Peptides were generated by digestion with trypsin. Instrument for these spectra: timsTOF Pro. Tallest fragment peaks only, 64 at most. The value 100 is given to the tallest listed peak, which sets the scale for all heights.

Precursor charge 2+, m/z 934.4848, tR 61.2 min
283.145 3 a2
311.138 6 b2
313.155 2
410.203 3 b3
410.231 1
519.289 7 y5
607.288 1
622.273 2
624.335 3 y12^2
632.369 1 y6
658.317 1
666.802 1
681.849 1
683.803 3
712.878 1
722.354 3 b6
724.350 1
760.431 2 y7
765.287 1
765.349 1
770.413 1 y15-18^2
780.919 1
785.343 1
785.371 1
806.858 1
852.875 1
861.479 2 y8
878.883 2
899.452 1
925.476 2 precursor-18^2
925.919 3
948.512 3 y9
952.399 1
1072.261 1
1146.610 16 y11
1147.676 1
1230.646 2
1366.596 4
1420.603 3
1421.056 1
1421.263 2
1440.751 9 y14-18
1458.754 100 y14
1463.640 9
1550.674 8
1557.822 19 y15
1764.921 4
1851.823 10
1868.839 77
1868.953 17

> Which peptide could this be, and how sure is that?
YFVPNTPTSTQISVTGR, 99%

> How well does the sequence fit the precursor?
Error in ppm: +4.0 (calculated m/z 934.4811).